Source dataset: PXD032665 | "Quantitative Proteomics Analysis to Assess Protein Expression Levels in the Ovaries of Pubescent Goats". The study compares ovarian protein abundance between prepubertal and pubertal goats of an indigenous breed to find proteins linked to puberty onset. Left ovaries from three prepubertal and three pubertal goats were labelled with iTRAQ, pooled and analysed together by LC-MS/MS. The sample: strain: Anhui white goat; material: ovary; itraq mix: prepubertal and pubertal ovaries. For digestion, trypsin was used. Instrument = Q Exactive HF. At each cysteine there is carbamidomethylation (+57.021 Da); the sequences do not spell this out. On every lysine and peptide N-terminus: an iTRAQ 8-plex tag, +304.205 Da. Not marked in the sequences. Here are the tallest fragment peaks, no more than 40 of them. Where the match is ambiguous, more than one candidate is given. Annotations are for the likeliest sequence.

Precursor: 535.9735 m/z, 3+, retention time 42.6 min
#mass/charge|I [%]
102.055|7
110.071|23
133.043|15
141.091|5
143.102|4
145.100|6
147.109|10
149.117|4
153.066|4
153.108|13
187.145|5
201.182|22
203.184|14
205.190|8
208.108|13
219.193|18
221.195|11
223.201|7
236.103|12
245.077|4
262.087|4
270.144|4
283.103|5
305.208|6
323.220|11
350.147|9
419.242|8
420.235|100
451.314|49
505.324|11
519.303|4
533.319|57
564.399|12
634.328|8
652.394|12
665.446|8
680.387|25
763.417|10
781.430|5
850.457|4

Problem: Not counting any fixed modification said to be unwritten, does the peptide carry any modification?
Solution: Nope.

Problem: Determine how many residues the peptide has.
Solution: Number of residues: 8.

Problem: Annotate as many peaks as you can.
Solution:
- 420.24: b1
- 533.32: b2
- 451.31: y1
- 680.39: b3
- 133.04: imm(C(cam))
- 564.40: y2
- 652.39: a3
- 505.32: a2
- 763.42: b4-H2O
- 665.45: y3
- 305.21: tag ion
- 781.43: b4

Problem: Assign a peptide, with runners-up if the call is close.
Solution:
1. DLFTCTIK, high

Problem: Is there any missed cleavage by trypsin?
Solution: No missed cleavages.

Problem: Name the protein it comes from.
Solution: TATA-binding protein interacting (TIP20) domain-containing protein (A0A8C2NHA8), residues 616 to 623; the same sequence is also encoded elsewhere (other genes: 5).

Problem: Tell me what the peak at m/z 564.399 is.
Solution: m/z 564.399 represents y2, namely the last 2 residues (IK), charge 1+.